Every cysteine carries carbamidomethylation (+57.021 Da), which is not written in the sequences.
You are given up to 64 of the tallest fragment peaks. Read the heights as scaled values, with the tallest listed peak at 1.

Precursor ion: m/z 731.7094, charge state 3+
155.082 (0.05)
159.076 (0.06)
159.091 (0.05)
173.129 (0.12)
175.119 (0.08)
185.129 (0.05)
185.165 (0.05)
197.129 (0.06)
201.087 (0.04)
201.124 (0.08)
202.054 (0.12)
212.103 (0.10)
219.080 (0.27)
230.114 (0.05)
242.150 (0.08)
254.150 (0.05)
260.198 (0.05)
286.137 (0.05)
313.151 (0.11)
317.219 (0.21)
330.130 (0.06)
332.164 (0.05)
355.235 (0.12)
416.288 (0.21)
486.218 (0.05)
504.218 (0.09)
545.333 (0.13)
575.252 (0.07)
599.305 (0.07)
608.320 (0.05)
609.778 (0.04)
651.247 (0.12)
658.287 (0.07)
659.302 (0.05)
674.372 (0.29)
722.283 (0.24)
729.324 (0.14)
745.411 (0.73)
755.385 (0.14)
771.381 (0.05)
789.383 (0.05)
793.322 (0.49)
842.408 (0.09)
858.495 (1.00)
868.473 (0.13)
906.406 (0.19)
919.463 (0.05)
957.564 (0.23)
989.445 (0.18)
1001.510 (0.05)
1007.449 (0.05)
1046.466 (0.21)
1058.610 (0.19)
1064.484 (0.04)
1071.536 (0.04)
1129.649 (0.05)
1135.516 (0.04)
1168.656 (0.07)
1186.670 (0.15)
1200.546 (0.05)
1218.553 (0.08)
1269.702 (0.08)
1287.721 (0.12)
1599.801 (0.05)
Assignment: AM(ox)LGDM(ox)AALTGATVIAEEVGLK
Reliability: 99%
Not ruled out: none in contention
Molecular formula: C93H161N23O33S2 | Intensity explained: 79% | Species: Streptomyces rimosus | Stretches of unproven order: A1-M2, G4-D5, L21-K22
Peak annotations:
155.082 (0.05) [b(2)-CH4SO]
159.076 (0.06) [int TG]
159.091 (0.05) [?]
173.129 (0.12) [int TV-CO]
175.119 (0.08) [?]
185.129 (0.05) [int AL]
185.165 (0.05) [?]
197.129 (0.06) [?]
201.087 (0.04) [int AE]
201.124 (0.08) [int TV]
202.054 (0.12) [?]
212.103 (0.10) [int TGA-H2O]
219.080 (0.27) [b(2)]
230.114 (0.05) [int TGA]
242.150 (0.08) [?]
254.150 (0.05) [?]
260.198 (0.05) [y(2)]
286.137 (0.05) [?]
313.151 (0.11) [?]
317.219 (0.21) [y(3)]
330.130 (0.06) [int AEE]
332.164 (0.05) [b(3)]
355.235 (0.12) [?]
416.288 (0.21) [y(4)]
486.218 (0.05) [?]
504.218 (0.09) [b(5)]
545.333 (0.13) [y(5)]
575.252 (0.07) [?]
599.305 (0.07) [?]
608.320 (0.05) [?]
609.778 (0.04) [?]
651.247 (0.12) [b(6)]
658.287 (0.07) [b(7)-CH4SO]
659.302 (0.05) [?]
674.372 (0.29) [y(6)]
722.283 (0.24) [b(7)]
729.324 (0.14) [b(8)-CH4SO]
745.411 (0.73) [y(7)]
755.385 (0.14) [?]
771.381 (0.05) [?]
789.383 (0.05) [?]
793.322 (0.49) [b(8)]
842.408 (0.09) [b(9)-CH4SO]
858.495 (1.00) [y(8)]
868.473 (0.13) [?]
906.406 (0.19) [b(9)]
919.463 (0.05) [?]
957.564 (0.23) [y(9)]
989.445 (0.18) [b(10)-H2O]
1001.510 (0.05) [?]
1007.449 (0.05) [b(10)]
1046.466 (0.21) [b(11)-H2O]
1058.610 (0.19) [y(10)]
1064.484 (0.04) [b(11)]
1071.536 (0.04) [?]
1129.649 (0.05) [y(11)]
1135.516 (0.04) [b(12)]
1168.656 (0.07) [y(12)-H2O]
1186.670 (0.15) [y(12)]
1200.546 (0.05) [?]
1218.553 (0.08) [b(13)-H2O]
1269.702 (0.08) [y(13)-H2O]
1287.721 (0.12) [y(13)]
1599.801 (0.05) [?]

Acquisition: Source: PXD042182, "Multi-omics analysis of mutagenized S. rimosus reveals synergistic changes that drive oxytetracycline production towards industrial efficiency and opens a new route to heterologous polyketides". Organism of origin: Streptomyces rimosus subsp. rimosus. Digestion of the proteins employed trypsin. Instrument: Q Exactive HF. The peak lists were processed by MaxQuant, which moves fragments of known charge to their 1+ m/z.